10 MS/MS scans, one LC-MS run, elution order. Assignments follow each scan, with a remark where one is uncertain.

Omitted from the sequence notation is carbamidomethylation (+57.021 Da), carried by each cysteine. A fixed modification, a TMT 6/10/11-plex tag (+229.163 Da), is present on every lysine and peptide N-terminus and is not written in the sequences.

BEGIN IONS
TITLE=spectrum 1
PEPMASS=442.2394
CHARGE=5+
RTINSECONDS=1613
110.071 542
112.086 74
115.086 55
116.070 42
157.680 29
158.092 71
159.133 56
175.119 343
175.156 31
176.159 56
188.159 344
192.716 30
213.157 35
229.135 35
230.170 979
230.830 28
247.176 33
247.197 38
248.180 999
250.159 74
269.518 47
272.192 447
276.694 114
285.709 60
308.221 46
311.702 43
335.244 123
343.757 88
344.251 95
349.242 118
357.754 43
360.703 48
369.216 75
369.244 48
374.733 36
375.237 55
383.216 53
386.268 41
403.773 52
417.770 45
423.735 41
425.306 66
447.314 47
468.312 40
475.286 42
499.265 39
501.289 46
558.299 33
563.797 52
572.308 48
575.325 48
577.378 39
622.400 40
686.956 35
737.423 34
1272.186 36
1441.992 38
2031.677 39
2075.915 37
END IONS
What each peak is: none
Hits: not identified

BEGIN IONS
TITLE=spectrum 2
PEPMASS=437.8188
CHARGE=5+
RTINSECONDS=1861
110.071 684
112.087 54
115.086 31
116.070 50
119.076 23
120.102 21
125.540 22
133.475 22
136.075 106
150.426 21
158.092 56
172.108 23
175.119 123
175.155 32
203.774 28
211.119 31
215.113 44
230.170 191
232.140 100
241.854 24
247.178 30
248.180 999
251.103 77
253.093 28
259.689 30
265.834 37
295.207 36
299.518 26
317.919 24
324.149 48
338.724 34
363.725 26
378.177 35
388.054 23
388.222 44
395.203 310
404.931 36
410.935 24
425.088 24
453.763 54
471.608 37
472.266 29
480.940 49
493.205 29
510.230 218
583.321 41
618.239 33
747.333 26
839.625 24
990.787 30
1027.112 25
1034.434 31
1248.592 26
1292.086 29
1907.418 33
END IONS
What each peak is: none
Hits: none found

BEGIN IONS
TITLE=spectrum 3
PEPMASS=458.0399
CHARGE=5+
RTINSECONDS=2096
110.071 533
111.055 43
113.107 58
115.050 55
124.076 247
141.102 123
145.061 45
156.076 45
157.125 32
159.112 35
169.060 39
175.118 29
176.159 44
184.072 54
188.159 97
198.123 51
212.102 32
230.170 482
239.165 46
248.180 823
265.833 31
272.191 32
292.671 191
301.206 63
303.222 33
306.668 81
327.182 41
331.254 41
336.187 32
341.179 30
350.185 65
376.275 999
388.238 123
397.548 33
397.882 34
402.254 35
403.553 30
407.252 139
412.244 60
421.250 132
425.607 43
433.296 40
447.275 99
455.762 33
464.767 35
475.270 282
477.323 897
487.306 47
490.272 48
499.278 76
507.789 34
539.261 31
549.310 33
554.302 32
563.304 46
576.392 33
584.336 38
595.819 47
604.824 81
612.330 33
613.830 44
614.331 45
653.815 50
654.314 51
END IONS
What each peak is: none
Hits: unidentified

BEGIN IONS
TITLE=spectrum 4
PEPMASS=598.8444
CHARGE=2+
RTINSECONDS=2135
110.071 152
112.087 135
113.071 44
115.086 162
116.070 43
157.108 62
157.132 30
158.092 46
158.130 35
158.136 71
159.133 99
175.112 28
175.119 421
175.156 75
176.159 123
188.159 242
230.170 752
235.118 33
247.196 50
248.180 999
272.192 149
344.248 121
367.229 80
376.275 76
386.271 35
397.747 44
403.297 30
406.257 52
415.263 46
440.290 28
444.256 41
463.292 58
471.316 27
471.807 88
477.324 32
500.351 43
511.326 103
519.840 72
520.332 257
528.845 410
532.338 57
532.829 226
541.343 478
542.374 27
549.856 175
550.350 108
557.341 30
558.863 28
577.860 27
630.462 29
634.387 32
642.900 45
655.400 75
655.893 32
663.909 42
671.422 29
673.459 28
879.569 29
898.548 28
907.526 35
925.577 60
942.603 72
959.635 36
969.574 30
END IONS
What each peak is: 175.119 y1+, 386.271 b1+, 542.374 b2+, 157.108 y1-H2O+, 158.092 y1-NH3+, 444.256 y4-H3PO4+, 557.341 y5-H3PO4+, 406.257 b5-H3PO4++, 549.856 p-H3PO4++, 112.087 Imm-R-NH3, 230.170 whole tag
Hits:
1. RRLSS[Phospho]LR, low, 50%
2. RRLS[Phospho]SLR, very low, 35%
Positional isomers that this scan does not fully resolve.

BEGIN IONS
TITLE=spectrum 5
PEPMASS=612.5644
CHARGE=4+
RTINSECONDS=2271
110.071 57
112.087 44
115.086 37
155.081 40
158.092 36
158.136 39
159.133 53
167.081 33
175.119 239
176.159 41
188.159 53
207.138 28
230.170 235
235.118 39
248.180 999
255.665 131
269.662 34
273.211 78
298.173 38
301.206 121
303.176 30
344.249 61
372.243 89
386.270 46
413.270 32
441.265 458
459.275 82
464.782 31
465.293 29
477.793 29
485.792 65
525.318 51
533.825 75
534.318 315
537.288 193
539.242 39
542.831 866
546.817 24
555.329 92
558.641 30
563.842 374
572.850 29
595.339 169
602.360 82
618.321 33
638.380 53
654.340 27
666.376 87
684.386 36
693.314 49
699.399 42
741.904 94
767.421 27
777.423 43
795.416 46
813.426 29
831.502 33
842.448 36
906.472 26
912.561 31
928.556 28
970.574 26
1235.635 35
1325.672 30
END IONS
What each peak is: 175.119 y1+, 477.793 y6++, 842.448 y14++, 301.206 b1+, 539.242 b3+, 693.314 b5+, 158.092 y1-NH3+, 741.904 y12-NH3++, 441.265 b3-H3PO4+, 595.339 b5-H3PO4+, 666.376 b6-H3PO4+, 273.211 a1+, 112.087 Imm-R-NH3, 230.170 whole tag
Hits:
1. AGT[Phospho]GPASPSANATTMKPPPR, low, 40%

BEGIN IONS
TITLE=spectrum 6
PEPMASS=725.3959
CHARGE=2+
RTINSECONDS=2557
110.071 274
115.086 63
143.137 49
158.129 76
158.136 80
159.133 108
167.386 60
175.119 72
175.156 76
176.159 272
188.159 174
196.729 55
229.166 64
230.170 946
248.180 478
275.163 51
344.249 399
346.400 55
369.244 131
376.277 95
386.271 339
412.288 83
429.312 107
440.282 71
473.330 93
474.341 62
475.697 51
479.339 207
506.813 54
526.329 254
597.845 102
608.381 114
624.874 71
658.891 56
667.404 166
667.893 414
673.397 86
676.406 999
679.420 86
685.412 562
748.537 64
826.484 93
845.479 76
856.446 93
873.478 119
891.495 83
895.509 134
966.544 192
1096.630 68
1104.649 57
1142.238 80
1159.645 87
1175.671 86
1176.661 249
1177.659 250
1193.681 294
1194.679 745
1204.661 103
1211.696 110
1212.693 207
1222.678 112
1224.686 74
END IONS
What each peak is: none
Hits: unassigned

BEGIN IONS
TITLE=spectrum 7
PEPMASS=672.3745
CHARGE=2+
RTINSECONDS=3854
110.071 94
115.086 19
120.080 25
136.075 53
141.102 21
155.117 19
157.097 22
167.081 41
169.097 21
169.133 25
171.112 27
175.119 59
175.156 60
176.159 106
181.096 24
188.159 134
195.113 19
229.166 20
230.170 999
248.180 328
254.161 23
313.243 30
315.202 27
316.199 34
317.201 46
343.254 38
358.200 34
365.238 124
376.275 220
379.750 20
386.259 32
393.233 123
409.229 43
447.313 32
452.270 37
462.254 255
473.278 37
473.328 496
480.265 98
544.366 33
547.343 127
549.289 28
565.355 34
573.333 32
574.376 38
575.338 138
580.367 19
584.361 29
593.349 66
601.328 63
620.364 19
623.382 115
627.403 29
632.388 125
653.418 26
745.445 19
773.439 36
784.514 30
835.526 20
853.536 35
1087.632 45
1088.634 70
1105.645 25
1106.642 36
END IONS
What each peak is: 376.275 y1+, 473.328 y2+, 393.233 b1+, 480.265 b2+, 593.349 b3+, 653.418 y4-H3PO4+, 853.536 y6-H3PO4+, 462.254 b2-H2O+, 575.338 b3-H2O+, 773.439 b5-H3PO4+, 365.238 a1+, 452.270 a2+, 565.355 a3+, 623.382 p-H3PO4++, 136.075 Imm-Y, 230.170 whole tag
Hits:
1. YSLPT[Phospho]PK, low, 40%
2. YS[Phospho]LPTPK, very low, 30%
Positional isomers that this scan does not fully resolve.

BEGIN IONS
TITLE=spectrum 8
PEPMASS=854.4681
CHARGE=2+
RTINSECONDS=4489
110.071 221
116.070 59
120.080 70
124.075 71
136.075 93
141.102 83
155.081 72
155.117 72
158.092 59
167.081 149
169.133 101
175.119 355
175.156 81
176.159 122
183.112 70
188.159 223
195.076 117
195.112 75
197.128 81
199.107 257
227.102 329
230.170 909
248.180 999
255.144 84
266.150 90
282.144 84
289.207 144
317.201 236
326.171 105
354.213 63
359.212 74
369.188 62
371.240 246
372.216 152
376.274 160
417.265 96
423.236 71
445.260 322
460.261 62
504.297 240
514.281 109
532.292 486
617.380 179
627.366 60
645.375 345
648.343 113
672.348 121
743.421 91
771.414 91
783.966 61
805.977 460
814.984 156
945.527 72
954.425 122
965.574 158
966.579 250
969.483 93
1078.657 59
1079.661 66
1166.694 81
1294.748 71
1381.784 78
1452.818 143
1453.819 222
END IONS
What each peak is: 175.119 y1+, 371.240 y3+, 317.201 b1+, 445.260 b2+, 532.292 b3+, 645.375 b4+, 158.092 y1-NH3+, 354.213 y3-NH3+, 965.574 y9-H3PO4+, 1078.657 y10-H3PO4+, 514.281 b3-H2O+, 627.366 b4-H2O+, 289.207 a1+, 417.265 a2+, 504.297 a3+, 617.380 a4+, 230.170 whole tag, 1079.661 y10-H3PO4+ iso1
Hits:
1. SQSLPTTLLS[Phospho]PVR, low, 50%
2. SQSLPT[Phospho]TLLSPVR, very low, 25%
3. SQSLPTT[Phospho]LLSPVR, very low, 20%
Positional isomers that this scan does not fully resolve.

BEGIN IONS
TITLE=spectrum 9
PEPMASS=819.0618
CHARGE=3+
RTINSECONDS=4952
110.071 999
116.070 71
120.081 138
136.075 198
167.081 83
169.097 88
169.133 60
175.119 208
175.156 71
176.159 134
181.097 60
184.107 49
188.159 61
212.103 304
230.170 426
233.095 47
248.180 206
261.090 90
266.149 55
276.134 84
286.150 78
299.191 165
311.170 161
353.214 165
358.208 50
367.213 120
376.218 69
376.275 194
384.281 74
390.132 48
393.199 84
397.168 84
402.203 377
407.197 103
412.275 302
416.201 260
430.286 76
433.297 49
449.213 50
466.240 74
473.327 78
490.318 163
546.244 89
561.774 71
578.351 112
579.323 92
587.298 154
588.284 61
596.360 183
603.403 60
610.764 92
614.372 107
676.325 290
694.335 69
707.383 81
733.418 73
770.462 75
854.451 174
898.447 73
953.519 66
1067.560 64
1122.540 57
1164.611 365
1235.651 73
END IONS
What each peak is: none
Hits: no reliable match

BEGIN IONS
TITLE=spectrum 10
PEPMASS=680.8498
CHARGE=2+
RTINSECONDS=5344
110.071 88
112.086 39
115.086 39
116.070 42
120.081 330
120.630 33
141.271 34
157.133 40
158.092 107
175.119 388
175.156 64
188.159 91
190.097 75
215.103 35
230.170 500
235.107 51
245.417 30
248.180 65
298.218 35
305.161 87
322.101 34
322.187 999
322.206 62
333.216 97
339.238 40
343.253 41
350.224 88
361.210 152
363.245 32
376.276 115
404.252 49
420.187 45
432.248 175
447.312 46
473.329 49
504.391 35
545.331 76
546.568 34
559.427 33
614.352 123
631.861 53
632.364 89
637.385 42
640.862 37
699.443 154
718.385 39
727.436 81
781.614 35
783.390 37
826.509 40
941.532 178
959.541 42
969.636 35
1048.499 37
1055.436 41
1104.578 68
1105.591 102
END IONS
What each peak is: 175.119 y1+, 322.187 y2+, 361.210 b1+, 432.248 b2+, 545.331 b3+, 158.092 y1-NH3+, 305.161 y2-NH3+, 420.187 y3-NH3+, 718.385 y6-H3PO4+, 614.352 b4-H3PO4+, 727.436 b5-H3PO4+, 826.509 b6-H3PO4+, 941.532 b7-H3PO4+, 333.216 a1+, 404.252 a2+, 631.861 p-H3PO4++, 215.103 internal VD, 112.086 Imm-R-NH3, 120.081 Imm-F, 230.170 whole tag
Hits:
1. MALS[Phospho]IVDFR, high, 99%
Formula: C55[13C]4H99N13[15N]O18PS
Mass error: +1.9 ppm
Intensity explained: 64%

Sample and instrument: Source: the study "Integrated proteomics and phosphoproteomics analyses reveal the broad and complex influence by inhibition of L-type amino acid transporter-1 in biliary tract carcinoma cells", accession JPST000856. This sample is of Homo sapiens origin. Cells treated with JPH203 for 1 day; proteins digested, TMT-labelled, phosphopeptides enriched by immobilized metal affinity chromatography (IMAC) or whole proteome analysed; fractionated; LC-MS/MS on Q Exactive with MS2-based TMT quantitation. Conditions of this sample: strain: KKU-213; material: biliary tract cancer cells; extract: IMAC phosphopeptide enrichment. Digestion of the proteins employed trypsin. Spectra from Q Exactive.